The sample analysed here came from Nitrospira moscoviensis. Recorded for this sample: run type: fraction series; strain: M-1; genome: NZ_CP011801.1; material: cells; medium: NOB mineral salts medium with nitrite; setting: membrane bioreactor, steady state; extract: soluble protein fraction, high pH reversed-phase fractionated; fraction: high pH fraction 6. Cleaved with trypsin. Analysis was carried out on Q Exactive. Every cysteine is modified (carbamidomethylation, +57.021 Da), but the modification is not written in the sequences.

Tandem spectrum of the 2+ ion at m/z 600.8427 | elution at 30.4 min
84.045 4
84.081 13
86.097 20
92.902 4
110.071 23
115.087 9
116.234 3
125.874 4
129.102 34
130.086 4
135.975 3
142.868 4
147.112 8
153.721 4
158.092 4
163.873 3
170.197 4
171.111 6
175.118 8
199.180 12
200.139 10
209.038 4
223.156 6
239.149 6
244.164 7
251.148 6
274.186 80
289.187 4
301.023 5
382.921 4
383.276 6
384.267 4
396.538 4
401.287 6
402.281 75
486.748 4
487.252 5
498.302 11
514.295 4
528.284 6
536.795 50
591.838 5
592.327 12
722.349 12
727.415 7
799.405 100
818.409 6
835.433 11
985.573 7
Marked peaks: 147.112 -> y1 +K, 402.281 -> y3 +VR, 818.409 -> y6 +DWD, 383.276 -> b3 +LLR, 498.302 -> b4 +D, 799.405 -> b6 +WD, 129.102 -> y1-H2O, 130.086 -> y1-NH3, 384.267 -> y3-H2O, 199.180 -> a2, 591.838 -> precursor-H2O++, 592.327 -> precursor-NH3++, 84.081 -> imm(K-NH3), 86.097 -> imm(L/I)
Call: LLRDWDVRK (98%)
Mods: none; Chemical formula: C54H89N17O14; Calculated monoisotopic mass: 1199.6775 Da; Bond coverage: 4 of 8; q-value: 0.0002; Protein: HEAT repeat domain-containing protein (NITMOv2_1179, A0A0K2G9J4); Protein positions: 124-132; Species: Nitrospira moscoviensis; Neutral mass: 1199.671 Da; Stretches of unproven order: L1-R3, W5-D6, V7-R8